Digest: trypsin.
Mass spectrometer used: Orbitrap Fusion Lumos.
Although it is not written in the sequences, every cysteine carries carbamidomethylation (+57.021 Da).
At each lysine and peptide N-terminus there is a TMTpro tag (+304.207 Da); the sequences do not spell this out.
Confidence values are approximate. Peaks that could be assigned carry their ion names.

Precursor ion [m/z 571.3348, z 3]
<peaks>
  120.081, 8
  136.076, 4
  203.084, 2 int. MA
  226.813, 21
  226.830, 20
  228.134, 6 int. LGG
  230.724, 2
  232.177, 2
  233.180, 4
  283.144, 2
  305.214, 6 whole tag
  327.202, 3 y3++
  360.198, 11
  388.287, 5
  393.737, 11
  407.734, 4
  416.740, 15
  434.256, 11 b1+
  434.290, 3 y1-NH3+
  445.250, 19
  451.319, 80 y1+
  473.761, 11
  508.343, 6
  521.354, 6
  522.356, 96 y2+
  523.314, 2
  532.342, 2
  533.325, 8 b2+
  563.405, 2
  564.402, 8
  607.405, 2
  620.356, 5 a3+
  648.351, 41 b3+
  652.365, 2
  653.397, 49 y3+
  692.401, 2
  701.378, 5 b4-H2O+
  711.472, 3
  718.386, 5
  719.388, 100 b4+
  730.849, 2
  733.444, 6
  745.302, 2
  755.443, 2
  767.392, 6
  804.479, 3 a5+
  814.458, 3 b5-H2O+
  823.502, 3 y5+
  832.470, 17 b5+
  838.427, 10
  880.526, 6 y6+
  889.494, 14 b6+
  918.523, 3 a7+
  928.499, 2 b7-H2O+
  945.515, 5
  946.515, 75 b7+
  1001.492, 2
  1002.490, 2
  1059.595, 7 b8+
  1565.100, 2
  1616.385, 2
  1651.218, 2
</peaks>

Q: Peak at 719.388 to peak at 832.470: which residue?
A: A difference of 113.082 is observed; it matches leucine or isoleucine (L/I), residue mass 113.084.

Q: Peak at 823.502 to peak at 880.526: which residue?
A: The match is glycine (G): gap 57.024, residue mass 57.021.

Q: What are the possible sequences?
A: EVDALGGLMAK
ID confidence: almost certain

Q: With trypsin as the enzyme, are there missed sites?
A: No missed cleavages.

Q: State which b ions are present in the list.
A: b1, b2, b3, b4, b5, b6, b7 and b8.